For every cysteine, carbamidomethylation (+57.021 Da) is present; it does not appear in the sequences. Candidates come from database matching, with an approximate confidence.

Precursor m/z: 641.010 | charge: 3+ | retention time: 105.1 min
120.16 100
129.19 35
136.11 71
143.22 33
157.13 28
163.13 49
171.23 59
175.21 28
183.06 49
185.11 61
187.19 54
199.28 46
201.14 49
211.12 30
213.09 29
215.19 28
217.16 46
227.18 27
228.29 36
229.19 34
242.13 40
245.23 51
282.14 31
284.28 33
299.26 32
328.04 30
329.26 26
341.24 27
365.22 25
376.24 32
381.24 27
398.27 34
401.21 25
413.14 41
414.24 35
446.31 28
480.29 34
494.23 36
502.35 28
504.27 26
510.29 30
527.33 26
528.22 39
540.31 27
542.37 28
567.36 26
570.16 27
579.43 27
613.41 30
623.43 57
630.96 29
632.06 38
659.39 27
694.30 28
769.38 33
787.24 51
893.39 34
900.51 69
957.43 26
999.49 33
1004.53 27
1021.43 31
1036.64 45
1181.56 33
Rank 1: GLQFLDLIQEGNIGLM[Dioxidation]K - 0.35
Precursor neutral mass: 1920.008 Da
Assignments:
m/z 120.16: F immonium
m/z 129.19: y1-H2O
m/z 143.22: a2
m/z 171.23: b2
m/z 299.26: b3
m/z 446.31: b4
m/z 480.29: y4
m/z 502.35: y9-H2O++
m/z 542.37: b5-NH3
m/z 579.43: b10++
m/z 893.39: y8
m/z 900.51: b8
m/z 1004.53: y9-NH3
m/z 1021.43: y9

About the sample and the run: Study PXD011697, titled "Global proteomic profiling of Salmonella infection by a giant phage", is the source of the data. The sample is from Salmonella phage SPN3US. The sample: material: cells; medium: M9CA medium with glucose. Digestion: trypsin. Which instrument? Orbitrap Fusion Lumos. Expect fragment mass errors of up to 0.5 m/z.